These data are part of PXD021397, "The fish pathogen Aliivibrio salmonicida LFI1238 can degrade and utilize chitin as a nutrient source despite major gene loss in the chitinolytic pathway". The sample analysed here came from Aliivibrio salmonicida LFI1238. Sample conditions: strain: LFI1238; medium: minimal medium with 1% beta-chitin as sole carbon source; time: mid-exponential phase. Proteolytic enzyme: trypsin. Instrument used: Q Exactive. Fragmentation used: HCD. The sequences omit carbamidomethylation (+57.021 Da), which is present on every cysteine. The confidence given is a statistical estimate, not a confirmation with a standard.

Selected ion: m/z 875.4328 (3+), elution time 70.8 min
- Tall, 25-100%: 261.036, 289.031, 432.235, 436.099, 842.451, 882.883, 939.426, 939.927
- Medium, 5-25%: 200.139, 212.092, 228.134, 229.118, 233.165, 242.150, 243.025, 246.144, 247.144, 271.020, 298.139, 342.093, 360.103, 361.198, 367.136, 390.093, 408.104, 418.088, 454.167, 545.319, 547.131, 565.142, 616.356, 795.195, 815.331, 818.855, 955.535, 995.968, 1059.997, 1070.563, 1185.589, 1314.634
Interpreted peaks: {"882.883": "b15(2+)", "939.927": "b16(2+) 13C", "939.426": "b16(2+)", "229.118": "y2-NH3", "246.144": "y2", "1059.997": "b18(2+)", "995.968": "b17(2+)", "228.134": "y2-H2O", "818.855": "b14(2+)", "454.167": "b5", "815.331": "b8", "367.136": "b4"}
What it could be: {"GGDHSFVDFERYPEQIIQFLNL": 0.90}
Elemental formula: C121H174N30O36 | Precursor mass error: +2.2 ppm | Matched intensity: 30% | Backbone bonds with an ion: 9 of 21 | Residues the ladder does not order: G1-H4, F6-D8, F9-E14, F19-L20, N21-L22